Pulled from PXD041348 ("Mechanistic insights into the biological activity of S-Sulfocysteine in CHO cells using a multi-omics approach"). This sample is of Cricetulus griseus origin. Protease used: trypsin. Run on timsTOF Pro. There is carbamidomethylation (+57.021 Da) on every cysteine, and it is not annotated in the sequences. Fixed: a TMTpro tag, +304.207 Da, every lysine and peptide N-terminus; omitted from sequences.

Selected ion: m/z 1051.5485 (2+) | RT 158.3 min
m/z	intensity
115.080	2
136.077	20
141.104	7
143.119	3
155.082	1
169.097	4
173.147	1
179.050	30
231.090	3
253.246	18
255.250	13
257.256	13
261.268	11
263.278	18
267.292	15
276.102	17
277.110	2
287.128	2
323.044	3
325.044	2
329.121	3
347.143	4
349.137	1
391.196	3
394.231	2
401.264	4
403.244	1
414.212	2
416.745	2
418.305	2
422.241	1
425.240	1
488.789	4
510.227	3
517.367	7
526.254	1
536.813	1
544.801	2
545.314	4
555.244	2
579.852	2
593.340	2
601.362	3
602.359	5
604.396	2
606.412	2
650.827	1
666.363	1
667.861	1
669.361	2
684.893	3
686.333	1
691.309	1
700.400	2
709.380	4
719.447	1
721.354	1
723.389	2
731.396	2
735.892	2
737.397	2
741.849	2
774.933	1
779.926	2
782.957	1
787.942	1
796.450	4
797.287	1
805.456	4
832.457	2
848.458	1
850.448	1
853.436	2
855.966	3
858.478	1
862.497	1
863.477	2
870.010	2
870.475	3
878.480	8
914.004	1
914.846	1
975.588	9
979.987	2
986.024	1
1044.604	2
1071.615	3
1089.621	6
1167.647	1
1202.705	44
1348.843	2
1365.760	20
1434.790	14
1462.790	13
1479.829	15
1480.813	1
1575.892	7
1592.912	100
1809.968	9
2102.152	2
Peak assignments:
179.050  y1 +C
276.102  y2 +P
347.143  y3 +A
418.305  b1 +I
517.367  b2 +V
604.396  b3 +S
862.497  b6 +NSG
975.588  b7 +L
1089.621  b8 +N
1202.705  b9 +I
1365.760  b10 +Y
1479.829  b11 +N
1592.912  b12 +L
1071.615  b8-18
1462.790  b11-17
1575.892  b12-17
1809.968  b14-17
141.104  internal-AP-28
169.097  internal-AP
391.196  internal-NIY
136.077  imm Y
Peptide: IVSNSGLNIYNLYAPC (0.99)
Modified residues: only the fixed ones
Precursor error: -0.7 ppm
Explained intensity: 56%
Bond coverage: 13 of 15
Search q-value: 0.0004
Precursor neutral mass: 2101.082 Da
Cleavage: one end was not made by the enzyme